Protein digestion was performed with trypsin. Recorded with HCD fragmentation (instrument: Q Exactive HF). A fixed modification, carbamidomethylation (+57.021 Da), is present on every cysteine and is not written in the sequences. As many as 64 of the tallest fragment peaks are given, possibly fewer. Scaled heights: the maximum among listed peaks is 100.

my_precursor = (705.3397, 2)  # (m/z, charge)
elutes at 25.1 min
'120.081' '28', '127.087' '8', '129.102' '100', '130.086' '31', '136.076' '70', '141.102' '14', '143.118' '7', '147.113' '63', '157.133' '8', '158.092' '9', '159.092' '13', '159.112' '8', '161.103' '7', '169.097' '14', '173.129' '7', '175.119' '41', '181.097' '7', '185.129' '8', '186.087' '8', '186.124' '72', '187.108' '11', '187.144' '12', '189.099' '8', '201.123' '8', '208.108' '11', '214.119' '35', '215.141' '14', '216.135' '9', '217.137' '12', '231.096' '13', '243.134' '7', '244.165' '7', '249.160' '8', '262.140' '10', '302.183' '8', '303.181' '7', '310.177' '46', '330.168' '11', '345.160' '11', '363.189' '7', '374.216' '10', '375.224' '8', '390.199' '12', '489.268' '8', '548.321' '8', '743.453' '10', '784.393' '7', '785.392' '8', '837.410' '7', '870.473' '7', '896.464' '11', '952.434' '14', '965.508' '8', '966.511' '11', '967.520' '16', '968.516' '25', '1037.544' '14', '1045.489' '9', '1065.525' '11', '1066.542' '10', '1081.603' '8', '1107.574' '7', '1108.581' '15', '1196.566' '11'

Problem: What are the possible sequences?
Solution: NVMIDANYVNEK
Reliability: 99%
Alternatives: none found

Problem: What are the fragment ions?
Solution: y1-18 (129.102) | y1-17 (130.086) | imm(Y) (136.076) | y1 (147.113) | a2 (186.124) | b2 (214.119) | b3 (345.160) | y3 (390.199) | y4 (489.268) | y7 (837.410) | y8 (952.434) | y9 (1065.525) | y10 (1196.566)